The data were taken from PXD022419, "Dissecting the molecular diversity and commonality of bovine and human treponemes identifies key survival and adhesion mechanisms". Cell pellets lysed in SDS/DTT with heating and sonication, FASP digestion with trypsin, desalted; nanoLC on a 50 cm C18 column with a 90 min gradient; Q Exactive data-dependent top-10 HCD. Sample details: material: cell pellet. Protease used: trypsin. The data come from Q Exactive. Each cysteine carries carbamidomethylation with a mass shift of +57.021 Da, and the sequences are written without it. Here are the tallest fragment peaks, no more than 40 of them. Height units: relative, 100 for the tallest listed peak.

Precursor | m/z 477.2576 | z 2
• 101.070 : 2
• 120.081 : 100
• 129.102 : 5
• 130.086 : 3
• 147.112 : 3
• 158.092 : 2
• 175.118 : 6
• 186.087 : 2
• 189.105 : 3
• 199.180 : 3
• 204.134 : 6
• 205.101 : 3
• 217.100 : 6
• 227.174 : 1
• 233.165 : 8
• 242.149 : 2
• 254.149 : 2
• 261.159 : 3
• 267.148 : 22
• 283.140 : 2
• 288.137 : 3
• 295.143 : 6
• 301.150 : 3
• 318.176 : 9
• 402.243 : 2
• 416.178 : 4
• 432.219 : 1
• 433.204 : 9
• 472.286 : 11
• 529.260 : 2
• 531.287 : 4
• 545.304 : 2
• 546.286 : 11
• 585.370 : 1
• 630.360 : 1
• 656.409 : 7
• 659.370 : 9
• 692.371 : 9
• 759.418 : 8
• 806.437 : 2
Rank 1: FFLLDNGK (99%)
Error: -1.2 ppm; Matched intensity: 72%; Backbone bonds with an ion: 7 of 7; From protein: CpXC domain-containing protein (HMPREF9195_01897, A0AA87NP76); Protein positions: 134-141; Residues the ladder does not order: none
Ions assigned:
120.081,imm F
129.102,y1-H2O
130.086,y1-NH3
147.112,y1
199.180,internal LL-CO
204.134,y2
227.174,internal LL
233.165,internal FL-CO
261.159,internal FL
267.148,a2
295.143,b2
301.150,y3-NH3
318.176,y3
416.178,y4-NH3
433.204,y4
529.260,y5-NH3
546.286,y5
659.370,y6
806.437,y7